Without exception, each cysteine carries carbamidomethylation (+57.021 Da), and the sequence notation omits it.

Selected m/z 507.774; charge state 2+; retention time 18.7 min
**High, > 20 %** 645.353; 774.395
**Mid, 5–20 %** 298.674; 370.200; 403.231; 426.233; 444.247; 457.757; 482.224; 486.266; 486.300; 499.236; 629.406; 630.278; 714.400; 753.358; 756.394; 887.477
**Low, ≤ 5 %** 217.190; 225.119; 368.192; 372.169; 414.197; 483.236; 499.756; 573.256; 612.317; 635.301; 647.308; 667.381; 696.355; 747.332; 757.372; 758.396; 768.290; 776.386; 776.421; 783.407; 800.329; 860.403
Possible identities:
#1 [Delta:H(2)C(2)]-TIEELQQK - high, 85%
Monoisotopic mass: 1013.5393 Da
Bond coverage: 5 of 7
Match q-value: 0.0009
Measured neutral mass: 1013.533 Da
Residues whose order the peaks leave open: Q6-K8
Fragment assignments:
| m/z | ion |
|---|---|
| 403.231 | y3 |
| 645.353 | y5 |
| 774.395 | y6 |
| 887.477 | y7 |
| 444.247 | y7++ |
| 370.200 | b3 |
| 499.236 | b4 |
| 612.317 | b5 |
| 756.394 | y6-H2O |
| 757.372 | y6-NH3 |

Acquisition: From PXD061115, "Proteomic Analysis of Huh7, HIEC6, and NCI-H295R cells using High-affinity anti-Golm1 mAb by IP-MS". This one is from Homo sapiens. The sample: strain: HIEC-6; treatment: control IgG pull-down; extract: immunoprecipitation. Cleaved with trypsin. The measurements were made on Bruker Daltonics timsTOF series.